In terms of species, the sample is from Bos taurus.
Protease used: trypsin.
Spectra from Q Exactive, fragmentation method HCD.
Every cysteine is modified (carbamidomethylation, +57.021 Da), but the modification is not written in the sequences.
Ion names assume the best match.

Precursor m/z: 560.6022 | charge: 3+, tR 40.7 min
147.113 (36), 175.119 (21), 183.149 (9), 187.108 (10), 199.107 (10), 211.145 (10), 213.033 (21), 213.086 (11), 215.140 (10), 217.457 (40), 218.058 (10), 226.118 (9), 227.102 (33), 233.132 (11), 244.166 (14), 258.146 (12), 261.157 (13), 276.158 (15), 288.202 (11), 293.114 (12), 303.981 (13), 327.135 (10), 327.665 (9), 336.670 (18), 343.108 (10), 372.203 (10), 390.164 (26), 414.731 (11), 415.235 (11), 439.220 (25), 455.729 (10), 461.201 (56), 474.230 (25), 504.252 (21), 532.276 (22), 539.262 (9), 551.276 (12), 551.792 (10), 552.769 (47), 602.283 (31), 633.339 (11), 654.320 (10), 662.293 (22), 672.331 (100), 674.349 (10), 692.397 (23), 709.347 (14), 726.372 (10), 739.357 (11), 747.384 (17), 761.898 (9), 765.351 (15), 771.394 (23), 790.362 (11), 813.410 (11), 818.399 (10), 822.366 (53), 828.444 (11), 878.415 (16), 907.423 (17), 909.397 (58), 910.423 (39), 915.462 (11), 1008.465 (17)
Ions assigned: 672.331 [b6], 909.397 [y7], 822.366 [y6], 147.113 [y1], 602.283 [y4], 439.220 [y3], 771.394 [b7], 336.670 [b6++], 1008.465 [y8], 765.351 [y5], 276.158 [y2], 258.146 [y2-H2O], 915.462 [b9], 739.357 [y12++], 654.320 [b6-H2O], 327.665 [b6-H2O++]
Sequence: TTRTPDVSGYYYEK
P(correct): 0.99
Formula: C75H110N18O26
Precursor error: +0.5 ppm
Share of listed intensity explained: 36%
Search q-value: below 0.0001
Neutral mass: 1678.785 Da